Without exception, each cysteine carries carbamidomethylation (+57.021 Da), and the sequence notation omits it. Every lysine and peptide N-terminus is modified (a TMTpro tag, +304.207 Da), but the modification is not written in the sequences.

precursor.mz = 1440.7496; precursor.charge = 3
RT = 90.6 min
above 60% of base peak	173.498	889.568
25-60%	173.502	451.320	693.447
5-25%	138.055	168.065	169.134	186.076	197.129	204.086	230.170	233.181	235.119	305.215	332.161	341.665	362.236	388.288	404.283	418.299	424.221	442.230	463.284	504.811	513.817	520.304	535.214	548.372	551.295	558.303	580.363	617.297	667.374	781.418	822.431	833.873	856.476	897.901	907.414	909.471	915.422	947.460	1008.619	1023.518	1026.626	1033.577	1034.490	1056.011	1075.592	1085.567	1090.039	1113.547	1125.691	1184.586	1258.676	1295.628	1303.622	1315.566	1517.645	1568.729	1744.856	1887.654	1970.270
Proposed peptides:
* GTGFNQNNGTGSENFGLGVVPVSASPSSVEVHPVLEK (90%)
Formula: C177[13C]14H301N47[15N]4O62 | Monoisotopic mass: 4319.2319 Da | Precursor mass error: -1.1 ppm | Bonds covered: 17 of 36 | Protein match: YTH domain-containing family protein (Ythdf3, A6IH99) | Position in protein: 364-400 | Protein's organism: Rattus norvegicus | Residues whose order the peaks leave open: N8-T10, G11-E13, N14-V20, P21-A24, S25-E30, P33-V34
Peak labels: 305.215 (cleaved tag), 362.236 (b1), 442.230 (int PVSAS), 451.320 (y1), 463.284 (b2), 504.811 (y6-H2O(2+)), 513.817 (y6(2+)), 520.304 (b3), 580.363 (y2), 667.374 (b4), 693.447 (y3), 781.418 (b5), 856.476 (y13(2+)), 889.568 (y5), 909.471 (b6), 1008.619 (y6-H2O), 1023.518 (b7), 1026.626 (y6), 1033.577 (y17(2+)), 1125.691 (y7), 1295.628 (b10), 1568.729 (b13)

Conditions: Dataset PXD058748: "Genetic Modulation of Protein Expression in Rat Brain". Sample origin: Rattus norvegicus. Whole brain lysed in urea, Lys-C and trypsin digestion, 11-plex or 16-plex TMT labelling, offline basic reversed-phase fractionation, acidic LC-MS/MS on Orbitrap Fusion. Experimental condition: material: whole brain. Proteolytic enzyme: trypsin. Note that the data were acquired on Orbitrap Fusion with HCD fragmentation.